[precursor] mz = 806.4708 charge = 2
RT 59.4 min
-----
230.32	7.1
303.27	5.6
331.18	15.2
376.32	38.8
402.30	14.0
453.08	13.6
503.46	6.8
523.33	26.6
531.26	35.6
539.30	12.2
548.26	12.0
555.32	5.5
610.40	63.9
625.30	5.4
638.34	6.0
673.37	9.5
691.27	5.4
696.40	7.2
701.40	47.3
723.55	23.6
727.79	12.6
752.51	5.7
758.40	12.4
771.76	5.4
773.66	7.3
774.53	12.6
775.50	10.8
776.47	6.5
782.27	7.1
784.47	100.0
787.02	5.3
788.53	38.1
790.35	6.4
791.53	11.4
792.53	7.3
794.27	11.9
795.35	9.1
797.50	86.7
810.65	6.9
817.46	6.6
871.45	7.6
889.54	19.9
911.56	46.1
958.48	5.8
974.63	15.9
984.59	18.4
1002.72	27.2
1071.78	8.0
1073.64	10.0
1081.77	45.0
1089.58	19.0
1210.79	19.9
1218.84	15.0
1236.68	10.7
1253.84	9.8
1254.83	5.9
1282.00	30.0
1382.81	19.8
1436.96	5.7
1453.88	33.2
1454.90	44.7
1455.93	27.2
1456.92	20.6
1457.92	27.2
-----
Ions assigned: y1 +K[TMT6plex] 376.32; y2 +F 523.33; y3 +S 610.40; y4 +L 723.55; y5 +S 810.65; y6 +T 911.56; y7 +K[Acetyl] 1081.77; y8 +E 1210.79; y9 +A 1282.00; b1 +[TMT6plex]-T 331.18; b2 +A 402.30; b3 +E 531.26; b4 +K[Acetyl] 701.40; b6 +TS 889.54; b7 +L 1002.72; b8 +S 1089.58; b9 +F 1236.68; b5-H2O 784.47; b6-H2O 871.45; b7-H2O 984.59; b8-H2O 1071.78; b9-H2O 1218.84; a1 303.27; a3 503.46; a4 673.37; a5 774.53; a7 974.63; p-H2O^2 797.50
Top hit: [TMT6plex]-TAEK[Acetyl]TSLSFK[TMT6plex] (99%)
Modifications: a TMT 6/10/11-plex tag on the N-terminus, acetylation on K4 and a TMT 6/10/11-plex tag on K10
Precursor mass error: -0.9 ppm
Intensity explained: 63%
Cleavages seen: 9 of 9
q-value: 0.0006
Residues the ladder does not order: none

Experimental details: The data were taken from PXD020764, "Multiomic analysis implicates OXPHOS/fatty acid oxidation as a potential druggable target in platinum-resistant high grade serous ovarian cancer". The biological source of the sample is Homo sapiens. The sample: material: cells; health: high grade serous ovarian cancer; extract: acetyl-lysine peptide enrichment (acetylome); multiplexed conditions: cell line pairs (platinum-sensitive and resistant), carboplatin 8 h, 24 h or vehicle, plus bridge channel. The proteins underwent trypsin digestion. The fragmentation method was CID, and the measurements were made on Orbitrap Fusion. Fragment tolerance: 0.5 m/z.